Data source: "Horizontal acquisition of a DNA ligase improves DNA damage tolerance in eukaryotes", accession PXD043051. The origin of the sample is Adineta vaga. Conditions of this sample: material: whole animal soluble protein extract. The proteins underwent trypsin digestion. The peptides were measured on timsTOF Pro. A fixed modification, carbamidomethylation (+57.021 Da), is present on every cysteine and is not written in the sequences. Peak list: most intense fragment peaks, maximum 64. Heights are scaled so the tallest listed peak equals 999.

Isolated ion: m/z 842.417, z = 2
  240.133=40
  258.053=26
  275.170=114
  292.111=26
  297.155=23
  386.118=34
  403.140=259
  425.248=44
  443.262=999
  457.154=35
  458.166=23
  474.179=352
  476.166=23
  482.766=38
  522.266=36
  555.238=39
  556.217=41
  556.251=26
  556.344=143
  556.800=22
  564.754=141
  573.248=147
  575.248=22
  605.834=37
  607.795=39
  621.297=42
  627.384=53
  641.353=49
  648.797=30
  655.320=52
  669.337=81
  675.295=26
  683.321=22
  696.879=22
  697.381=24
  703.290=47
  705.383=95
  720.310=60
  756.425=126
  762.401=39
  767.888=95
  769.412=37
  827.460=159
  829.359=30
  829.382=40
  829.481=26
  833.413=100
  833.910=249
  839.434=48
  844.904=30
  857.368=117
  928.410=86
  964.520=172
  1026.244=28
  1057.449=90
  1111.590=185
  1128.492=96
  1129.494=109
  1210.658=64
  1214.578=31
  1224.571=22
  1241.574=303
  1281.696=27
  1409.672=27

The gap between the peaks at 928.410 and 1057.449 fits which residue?
Difference 129.039, in line with glutamate (E) (residue mass 129.043).

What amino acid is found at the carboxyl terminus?
That is lysine (K).

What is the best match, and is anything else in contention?
CNQAVFHAEAIPAAGK (confident)

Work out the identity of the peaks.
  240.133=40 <internal PAA>
  258.053=26 <b2-NH3>
  275.170=114 <y3>
  292.111=26 <none>
  297.155=23 <internal PAAG>
  386.118=34 <b3-NH3>
  403.140=259 <b3>
  425.248=44 <none>
  443.262=999 <y5>
  457.154=35 <b4-NH3>
  458.166=23 <none>
  474.179=352 <b4>
  476.166=23 <none>
  482.766=38 <y10 2+>
  522.266=36 <none>
  555.238=39 <b5-H2O>
  556.217=41 <b5-NH3>
  556.251=26 <none>
  556.344=143 <y6>
  556.800=22 <none>
  564.754=141 <b10 2+>
  573.248=147 <b5>
  575.248=22 <none>
  605.834=37 <y12 2+>
  607.795=39 <none>
  621.297=42 <b11 2+>
  627.384=53 <y7>
  641.353=49 <y13 2+>
  648.797=30 <none>
  655.320=52 <none>
  669.337=81 <none>
  675.295=26 <none>
  683.321=22 <none>
  696.879=22 <none>
  697.381=24 <none>
  703.290=47 <b6-NH3>
  705.383=95 <y14 2+>
  720.310=60 <b6>
  756.425=126 <y8>
  762.401=39 <y15 2+>
  767.888=95 <none>
  769.412=37 <none>
  827.460=159 <y9>
  829.359=30 <none>
  829.382=40 <a7>
  829.481=26 <none>
  833.413=100 <prec-H2O 2+>
  833.910=249 <prec-NH3 2+>
  839.434=48 <none>
  844.904=30 <none>
  857.368=117 <b7>
  928.410=86 <b8>
  964.520=172 <y10>
  1026.244=28 <none>
  1057.449=90 <b9>
  1111.590=185 <y11>
  1128.492=96 <b10>
  1129.494=109 <b10 M+1>
  1210.658=64 <y12>
  1214.578=31 <none>
  1224.571=22 <none>
  1241.574=303 <b11>
  1281.696=27 <y13>
  1409.672=27 <b13>

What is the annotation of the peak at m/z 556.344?
Ion y6 is the peak at m/z 556.344: the last 6 residues (IPAAGK), charge 1+.

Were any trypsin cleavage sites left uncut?
It has none.

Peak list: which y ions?
y3, y5, y6, y7, y8, y9, y10, y11, y12, y13, y14 and y15.

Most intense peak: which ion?
The identity of the m/z 443.262 peak is y5: the last 5 residues (PAAGK), charge 1+.